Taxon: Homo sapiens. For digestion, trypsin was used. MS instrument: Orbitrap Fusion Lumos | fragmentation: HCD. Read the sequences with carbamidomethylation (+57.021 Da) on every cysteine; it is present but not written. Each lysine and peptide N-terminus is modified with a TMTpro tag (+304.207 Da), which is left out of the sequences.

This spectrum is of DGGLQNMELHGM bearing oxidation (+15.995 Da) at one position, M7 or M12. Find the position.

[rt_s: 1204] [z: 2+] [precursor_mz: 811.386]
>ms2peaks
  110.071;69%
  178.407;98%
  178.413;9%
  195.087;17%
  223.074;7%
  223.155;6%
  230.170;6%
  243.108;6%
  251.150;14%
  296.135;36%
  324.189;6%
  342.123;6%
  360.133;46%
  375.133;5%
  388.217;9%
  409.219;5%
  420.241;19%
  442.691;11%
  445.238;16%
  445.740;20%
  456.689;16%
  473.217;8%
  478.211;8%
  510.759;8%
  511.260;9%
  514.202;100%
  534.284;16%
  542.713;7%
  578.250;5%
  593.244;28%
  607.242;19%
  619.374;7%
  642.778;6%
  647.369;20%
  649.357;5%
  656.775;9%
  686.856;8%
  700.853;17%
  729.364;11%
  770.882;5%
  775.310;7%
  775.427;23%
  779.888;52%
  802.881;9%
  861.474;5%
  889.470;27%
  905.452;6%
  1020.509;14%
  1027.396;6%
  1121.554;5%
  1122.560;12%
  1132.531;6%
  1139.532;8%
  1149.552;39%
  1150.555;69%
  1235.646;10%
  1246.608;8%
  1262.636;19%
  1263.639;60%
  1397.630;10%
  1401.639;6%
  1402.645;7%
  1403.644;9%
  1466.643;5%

The site turns out to be M12: DGGLQNMELHGM[Oxidation]. A modification at M12 accounts for y3 at 360.133, b8 at 1149.552 and b9 at 1262.636, whereas one at M7 does not.

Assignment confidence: 0.95
Ion assignments:
- 223.074: y2
- 360.133: y3
- 473.217: y4
- 420.241: b1
- 534.284: b3
- 647.369: b4
- 775.427: b5
- 889.470: b6
- 1020.509: b7
- 1149.552: b8
- 1262.636: b9
- 296.135: y3-64
- 342.123: y3-18
- 409.219: y4-64
- 1132.531: b8-17
- 619.374: a4
- 861.474: a6
- 1121.554: a8
- 375.133: int NME
- 110.071: imm. H